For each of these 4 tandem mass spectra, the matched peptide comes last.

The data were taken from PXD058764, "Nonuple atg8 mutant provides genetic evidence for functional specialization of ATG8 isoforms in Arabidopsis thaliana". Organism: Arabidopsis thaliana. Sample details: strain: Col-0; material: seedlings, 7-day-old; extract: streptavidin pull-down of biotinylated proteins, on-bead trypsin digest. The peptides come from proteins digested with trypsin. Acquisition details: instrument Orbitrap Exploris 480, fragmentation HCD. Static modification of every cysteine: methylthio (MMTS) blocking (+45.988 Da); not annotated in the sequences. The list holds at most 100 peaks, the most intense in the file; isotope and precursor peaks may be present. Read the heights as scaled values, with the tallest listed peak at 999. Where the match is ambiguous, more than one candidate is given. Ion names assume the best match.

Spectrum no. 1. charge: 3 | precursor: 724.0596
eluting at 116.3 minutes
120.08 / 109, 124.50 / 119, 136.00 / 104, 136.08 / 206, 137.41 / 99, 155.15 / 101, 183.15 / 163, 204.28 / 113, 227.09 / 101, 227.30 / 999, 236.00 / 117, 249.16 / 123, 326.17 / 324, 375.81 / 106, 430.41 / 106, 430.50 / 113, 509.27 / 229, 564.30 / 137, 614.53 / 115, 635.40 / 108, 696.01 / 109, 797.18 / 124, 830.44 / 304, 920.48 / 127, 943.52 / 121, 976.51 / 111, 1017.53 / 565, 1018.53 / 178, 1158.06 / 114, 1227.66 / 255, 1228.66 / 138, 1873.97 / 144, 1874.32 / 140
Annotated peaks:
564.30 y5
920.48 y8 +ELN
1017.53 y9 +P
509.27 y9^2
1227.66 y11 +PL
830.44 b7
943.52 b8 +L
249.16 a2
326.17 internal IDP
136.08 imm(Y)
1018.53 y9 iso1
1228.66 y11 iso1
Best candidate: LYIDPDLLPLPELNTSQTK
Certainty: 90%
Stretches of unproven order: L1-L7, P9-L10, E12-N14, T15-K19

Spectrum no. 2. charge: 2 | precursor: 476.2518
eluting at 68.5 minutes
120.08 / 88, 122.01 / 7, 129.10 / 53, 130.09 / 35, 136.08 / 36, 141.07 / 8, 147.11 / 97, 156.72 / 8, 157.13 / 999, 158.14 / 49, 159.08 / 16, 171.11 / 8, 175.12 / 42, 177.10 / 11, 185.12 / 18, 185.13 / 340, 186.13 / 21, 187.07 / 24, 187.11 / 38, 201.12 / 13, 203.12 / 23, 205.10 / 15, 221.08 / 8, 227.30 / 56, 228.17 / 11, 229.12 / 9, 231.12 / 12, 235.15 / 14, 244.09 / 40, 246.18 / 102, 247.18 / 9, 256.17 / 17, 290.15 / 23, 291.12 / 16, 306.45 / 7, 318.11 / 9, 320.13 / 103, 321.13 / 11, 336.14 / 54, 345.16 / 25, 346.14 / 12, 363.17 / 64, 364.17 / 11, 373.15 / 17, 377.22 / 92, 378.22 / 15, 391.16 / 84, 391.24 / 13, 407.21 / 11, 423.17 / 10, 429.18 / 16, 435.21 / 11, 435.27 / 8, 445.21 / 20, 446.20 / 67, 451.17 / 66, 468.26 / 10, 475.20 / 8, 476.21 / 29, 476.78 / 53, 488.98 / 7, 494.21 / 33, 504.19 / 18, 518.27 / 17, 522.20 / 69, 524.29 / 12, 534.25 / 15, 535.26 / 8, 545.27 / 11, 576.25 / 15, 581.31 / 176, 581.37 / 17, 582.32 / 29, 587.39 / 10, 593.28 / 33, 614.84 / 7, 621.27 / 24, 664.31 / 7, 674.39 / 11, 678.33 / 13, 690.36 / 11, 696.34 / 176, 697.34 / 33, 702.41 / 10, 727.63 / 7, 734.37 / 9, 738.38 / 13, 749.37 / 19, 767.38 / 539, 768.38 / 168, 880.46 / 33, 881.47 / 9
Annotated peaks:
147.11 y1 +K
246.18 y2 +V
377.22 y3 +M
524.29 y4 +F
581.31 y5 +G
696.34 y6 +D
767.38 y7 +A
880.46 y8 +L
185.13 b2 +AL
256.17 b3 +A
129.10 y1-18
130.09 y1-17
678.33 y6-18
749.37 y7-18
157.13 a2
228.17 a3
159.08 internal AD-28
177.10 internal GF-28
187.07 internal AD
203.12 internal MV-28
205.10 internal GF
231.12 internal MV
244.09 internal ADG
320.13 internal DGF
336.14 internal GFM
391.16 internal ADGF
435.21 internal GFMV
451.17 internal DGFM
120.08 imm(F)
158.14 a2 iso1
186.13 b2 iso1
247.18 y2 iso1
321.13 internal DGF iso1
378.22 y3 iso1
582.32 y5 iso1
697.34 y6 iso1
768.38 y7 iso1
881.47 y8 iso1
Best candidate: ALADGFMVK
Certainty: 99%
Stretches of unproven order: none

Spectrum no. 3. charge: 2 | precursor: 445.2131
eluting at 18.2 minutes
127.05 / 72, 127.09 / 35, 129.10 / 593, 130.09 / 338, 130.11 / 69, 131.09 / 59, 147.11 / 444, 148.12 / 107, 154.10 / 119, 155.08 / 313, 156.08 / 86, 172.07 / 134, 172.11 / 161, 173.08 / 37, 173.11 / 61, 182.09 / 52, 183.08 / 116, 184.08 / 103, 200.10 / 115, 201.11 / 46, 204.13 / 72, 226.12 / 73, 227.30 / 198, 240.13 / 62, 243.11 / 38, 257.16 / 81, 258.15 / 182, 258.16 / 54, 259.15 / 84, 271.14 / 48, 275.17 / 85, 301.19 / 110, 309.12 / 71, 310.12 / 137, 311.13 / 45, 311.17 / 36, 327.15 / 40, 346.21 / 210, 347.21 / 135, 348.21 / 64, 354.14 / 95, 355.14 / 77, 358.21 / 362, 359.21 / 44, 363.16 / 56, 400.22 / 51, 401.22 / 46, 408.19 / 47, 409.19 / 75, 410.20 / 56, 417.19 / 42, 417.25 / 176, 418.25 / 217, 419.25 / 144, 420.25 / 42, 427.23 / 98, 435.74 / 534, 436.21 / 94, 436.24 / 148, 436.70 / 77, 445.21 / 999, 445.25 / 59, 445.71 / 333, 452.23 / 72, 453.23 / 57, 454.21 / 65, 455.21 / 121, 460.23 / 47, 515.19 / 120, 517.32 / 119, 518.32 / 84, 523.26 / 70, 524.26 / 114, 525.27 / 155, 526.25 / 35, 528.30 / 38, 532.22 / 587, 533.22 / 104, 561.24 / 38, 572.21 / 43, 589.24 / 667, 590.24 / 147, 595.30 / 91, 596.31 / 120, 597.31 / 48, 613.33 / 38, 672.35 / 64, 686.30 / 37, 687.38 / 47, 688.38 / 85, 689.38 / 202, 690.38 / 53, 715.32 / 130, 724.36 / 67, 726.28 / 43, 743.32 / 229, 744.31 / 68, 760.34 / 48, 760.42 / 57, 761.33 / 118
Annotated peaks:
147.11 y1 +K
204.13 y2 +G
301.19 y3 +P
358.21 y4 +G
417.19 b3 +REM
532.22 b4 +D
589.24 b5 +G
686.30 b6 +P
743.32 b7 +G
129.10 y1-18
130.09 y1-17
515.19 b4-17
572.21 b5-17
726.28 b7-17
363.16 b7-18^2
561.24 a5
715.32 a7
436.21 parent-18^2
436.70 parent-17^2
445.21 parent^2
130.11 y1-18 iso1
131.09 y1-17 iso1
148.12 y1 iso1
359.21 y4 iso1
445.71 parent^2 iso1
533.22 b4 iso1
590.24 b5 iso1
744.31 b7 iso1
Best candidate: REMDGPGK
Certainty: 99%
Stretches of unproven order: R1-M3

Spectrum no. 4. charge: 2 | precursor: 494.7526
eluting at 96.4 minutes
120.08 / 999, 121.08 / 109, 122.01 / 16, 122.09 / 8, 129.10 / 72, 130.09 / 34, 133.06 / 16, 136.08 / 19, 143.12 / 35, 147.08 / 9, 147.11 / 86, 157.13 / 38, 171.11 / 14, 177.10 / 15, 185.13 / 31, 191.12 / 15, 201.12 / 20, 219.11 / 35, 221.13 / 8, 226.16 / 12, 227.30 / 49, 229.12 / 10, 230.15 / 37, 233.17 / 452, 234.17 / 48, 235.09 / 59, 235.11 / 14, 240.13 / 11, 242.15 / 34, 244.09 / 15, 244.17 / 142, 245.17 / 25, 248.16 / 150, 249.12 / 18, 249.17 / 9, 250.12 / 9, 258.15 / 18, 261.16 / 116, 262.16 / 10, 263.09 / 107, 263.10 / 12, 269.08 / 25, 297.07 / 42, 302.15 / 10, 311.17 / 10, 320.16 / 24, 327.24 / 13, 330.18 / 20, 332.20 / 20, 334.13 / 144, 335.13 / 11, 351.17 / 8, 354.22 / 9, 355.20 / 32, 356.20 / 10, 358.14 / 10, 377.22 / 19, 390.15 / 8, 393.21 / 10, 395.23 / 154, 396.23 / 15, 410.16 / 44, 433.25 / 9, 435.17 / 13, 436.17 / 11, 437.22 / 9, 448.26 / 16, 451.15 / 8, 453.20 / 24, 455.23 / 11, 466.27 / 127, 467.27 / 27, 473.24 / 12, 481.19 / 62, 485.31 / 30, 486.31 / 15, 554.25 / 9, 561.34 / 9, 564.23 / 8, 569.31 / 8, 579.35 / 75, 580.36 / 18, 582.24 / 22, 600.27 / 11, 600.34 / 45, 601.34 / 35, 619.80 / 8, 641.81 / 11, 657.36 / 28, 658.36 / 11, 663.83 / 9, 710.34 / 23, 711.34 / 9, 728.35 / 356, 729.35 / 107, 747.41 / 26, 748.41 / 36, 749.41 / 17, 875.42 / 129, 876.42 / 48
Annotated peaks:
147.11 y1 +K
248.16 y2 +T
395.23 y3 +F
466.27 y4 +A
579.35 y5 +I
728.35 y6 +C
875.42 y7 +F
261.16 b2 +LF
410.16 b3 +C
129.10 y1-18
130.09 y1-17
230.15 y2-18
377.22 y3-18
448.26 y4-18
561.34 y5-18
710.34 y6-18
233.17 a2
157.13 internal IA-28
185.13 internal IA
191.12 internal AF-28
219.11 internal AF
221.13 internal FT-28
235.09 internal CI-28
249.12 internal FT
263.09 internal CI
269.08 internal FC-28
297.07 internal FC
302.15 internal AFT-18
320.16 internal AFT
332.20 internal IAF
334.13 internal CIA
433.25 internal IAFT
481.19 internal FCIA
120.08 imm(F)
121.08 imm(F) iso1
122.09 imm(F) iso2
234.17 a2 iso1
249.17 y2 iso1
262.16 b2 iso1
335.13 internal CIA iso1
396.23 y3 iso1
467.27 y4 iso1
580.36 y5 iso1
711.34 y6-18 iso1
729.35 y6 iso1
876.42 y7 iso1
Best candidate: LFCIAFTK
Certainty: 99%
Stretches of unproven order: none